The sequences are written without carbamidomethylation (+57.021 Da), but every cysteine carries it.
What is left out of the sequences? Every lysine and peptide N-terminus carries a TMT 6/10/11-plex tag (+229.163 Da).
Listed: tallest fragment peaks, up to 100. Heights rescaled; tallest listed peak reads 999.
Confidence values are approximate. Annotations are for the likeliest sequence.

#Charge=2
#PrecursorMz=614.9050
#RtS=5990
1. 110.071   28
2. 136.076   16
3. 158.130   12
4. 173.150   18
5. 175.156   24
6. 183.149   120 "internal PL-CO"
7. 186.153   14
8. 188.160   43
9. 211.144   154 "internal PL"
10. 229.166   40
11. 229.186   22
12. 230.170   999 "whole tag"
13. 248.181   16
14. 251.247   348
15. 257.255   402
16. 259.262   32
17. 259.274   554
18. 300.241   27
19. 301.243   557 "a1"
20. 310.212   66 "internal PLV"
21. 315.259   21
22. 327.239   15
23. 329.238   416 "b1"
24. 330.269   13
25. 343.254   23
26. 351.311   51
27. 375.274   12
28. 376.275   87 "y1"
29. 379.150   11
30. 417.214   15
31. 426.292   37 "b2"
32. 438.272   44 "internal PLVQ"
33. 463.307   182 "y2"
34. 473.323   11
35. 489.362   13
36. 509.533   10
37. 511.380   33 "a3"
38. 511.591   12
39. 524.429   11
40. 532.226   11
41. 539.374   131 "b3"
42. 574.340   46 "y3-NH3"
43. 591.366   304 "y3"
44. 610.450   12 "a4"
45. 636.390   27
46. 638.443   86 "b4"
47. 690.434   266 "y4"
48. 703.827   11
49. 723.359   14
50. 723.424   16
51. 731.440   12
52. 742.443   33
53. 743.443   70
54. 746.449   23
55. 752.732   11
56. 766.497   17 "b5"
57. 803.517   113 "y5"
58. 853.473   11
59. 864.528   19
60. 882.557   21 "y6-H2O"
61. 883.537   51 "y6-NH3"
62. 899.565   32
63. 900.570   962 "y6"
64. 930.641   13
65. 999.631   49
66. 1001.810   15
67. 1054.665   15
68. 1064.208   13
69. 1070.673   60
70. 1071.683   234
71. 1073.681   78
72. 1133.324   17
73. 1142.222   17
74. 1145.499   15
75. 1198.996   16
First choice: VPLVQSK (prob. 0.99)
Modifications: only the fixed ones
Error: -0.2 ppm
Bond coverage: 6 of 6
Protein: Small ribosomal subunit protein uS4 (MGAL_10B044863, A0A8B6H5I1)
Residues: 4-10
Precursor neutral mass: 1227.795 Da
Residues the ladder does not order: none

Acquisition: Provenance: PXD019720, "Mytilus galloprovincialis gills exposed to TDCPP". The sample originates from Mytilus galloprovincialis. Sample conditions: run type: fraction series; material: gills; mixed conditions: control, solvent control (acetone) and TDCPP 10 µg/L at 7 and 28 days; extract: high pH reversed-phase peptide fraction; fraction: fraction 7. The protease here was trypsin. The instrument used was LTQ Orbitrap Elite.